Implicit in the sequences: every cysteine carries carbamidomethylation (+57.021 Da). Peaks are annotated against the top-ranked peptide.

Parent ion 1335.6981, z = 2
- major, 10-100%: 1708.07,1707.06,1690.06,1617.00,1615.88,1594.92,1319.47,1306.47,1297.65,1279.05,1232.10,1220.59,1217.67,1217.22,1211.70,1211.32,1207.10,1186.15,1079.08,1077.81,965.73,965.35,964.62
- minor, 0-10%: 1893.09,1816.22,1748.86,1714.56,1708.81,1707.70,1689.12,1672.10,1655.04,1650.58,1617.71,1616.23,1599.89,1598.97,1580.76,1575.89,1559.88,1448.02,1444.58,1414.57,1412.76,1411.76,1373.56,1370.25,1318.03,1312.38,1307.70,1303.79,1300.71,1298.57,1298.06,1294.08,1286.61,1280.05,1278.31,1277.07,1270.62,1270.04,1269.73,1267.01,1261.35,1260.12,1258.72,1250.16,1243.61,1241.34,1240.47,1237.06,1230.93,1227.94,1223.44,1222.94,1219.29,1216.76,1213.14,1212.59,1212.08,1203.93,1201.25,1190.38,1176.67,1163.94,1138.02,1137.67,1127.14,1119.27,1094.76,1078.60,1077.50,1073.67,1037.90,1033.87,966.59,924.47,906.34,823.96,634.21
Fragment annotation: b9-H2O+ = 924.47; y9+ = 964.62; y10+ = 1077.81; b11-H2O+ = 1094.76; y12+ = 1297.65; y13+ = 1411.76; b15-H2O+ = 1575.89; y15-NH3+ = 1598.97; y15-NH3+ isotope = 1599.89; y15+ = 1615.88; b16-H2O+ = 1689.12; b16-NH3+ = 1690.06; b16+ = 1707.06
Sequences that fit:
* TTVDVIAELLGFNGYIPAYNTVSGR | 90%
Molecular formula: C121H188N30O38
Intensity explained: 24%
Bond coverage: 5 of 24

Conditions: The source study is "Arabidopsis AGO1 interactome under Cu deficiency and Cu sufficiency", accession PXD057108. Sample organism: Arabidopsis thaliana. Experimental condition: strain: Col-0; material: seedlings; time: 12 days growth; extract: Strep-Tactin affinity purification of TST-AGO1 complexes. The protein sample was treated with trypsin for digestion. Spectra from Orbitrap Fusion, fragmentation method CID. Fragment tolerance: 0.5 m/z.